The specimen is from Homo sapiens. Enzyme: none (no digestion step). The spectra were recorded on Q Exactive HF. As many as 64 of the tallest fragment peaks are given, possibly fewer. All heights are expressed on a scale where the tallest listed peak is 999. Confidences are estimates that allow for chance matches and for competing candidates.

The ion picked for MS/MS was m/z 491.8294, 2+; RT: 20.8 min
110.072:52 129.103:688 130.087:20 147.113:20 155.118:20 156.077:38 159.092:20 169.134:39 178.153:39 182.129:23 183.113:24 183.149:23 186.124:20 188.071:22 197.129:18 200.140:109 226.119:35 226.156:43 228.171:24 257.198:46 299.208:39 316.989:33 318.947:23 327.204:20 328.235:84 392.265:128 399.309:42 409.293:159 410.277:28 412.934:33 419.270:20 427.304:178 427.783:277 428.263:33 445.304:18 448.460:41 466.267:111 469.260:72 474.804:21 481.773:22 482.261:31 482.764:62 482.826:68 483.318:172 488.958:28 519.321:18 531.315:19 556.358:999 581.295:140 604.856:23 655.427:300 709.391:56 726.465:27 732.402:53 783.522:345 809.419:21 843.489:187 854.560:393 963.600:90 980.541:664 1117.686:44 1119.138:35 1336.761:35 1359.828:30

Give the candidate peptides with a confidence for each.
KAKVPGRVK [high]

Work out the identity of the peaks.
556.358	y5
129.103	y1-H2O
854.560	y8
783.522	y7
655.427	y6
427.783	y8^2
427.304	b4
483.318	prec-NH3^2
409.293	b4-H2O
392.265	y7^2
200.140	b2
328.235	b3
482.826	prec-H2O^2
399.309	a4
299.208	internal AKV
169.134	internal VP-CO
410.277	b4-NH3
183.113	b2-NH3
228.171	y2-H2O
182.129	b2-H2O
419.270	y8-NH3^2
147.113	y1
130.087	y1-NH3
197.129	internal VP

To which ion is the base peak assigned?
m/z 556.358 is assigned as y5, that is, the last 5 residues (PGRVK), charge 1+.

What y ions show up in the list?
y1, y5, y6, y7 and y8.

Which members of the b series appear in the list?
b2, b3 and b4.

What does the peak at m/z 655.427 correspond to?
Peak at m/z 655.427, assigned y6: the last 6 residues (VPGRVK), charge 1+.